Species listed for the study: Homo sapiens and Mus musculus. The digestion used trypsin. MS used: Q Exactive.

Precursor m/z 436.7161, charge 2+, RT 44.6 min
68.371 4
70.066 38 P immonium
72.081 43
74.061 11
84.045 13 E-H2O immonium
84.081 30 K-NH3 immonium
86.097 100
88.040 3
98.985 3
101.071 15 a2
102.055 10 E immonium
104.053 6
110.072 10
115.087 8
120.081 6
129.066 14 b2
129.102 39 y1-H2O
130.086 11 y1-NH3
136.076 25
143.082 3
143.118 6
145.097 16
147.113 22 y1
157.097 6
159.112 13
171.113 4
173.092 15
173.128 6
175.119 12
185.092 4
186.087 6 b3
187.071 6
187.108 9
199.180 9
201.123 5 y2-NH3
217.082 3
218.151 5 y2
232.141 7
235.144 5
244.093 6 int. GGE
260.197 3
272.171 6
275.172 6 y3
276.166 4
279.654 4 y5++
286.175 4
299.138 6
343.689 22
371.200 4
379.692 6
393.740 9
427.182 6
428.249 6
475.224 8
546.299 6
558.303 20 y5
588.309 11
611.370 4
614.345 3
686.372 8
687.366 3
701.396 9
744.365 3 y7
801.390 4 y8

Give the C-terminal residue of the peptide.
Lysine [K].

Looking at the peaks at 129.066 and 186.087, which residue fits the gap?
The gap comes to 57.021. The residue that fits is glycine (G), residue mass 57.021.

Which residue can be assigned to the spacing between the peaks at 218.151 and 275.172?
The gap equals 57.021 and corresponds to glycine (G), which has a residue mass of 57.021.

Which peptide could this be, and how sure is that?
AGGEPWGAK
Estimated confidence: 99%
Other possibilities: nothing close

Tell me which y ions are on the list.
y1, y2, y3, y5, y7 and y8.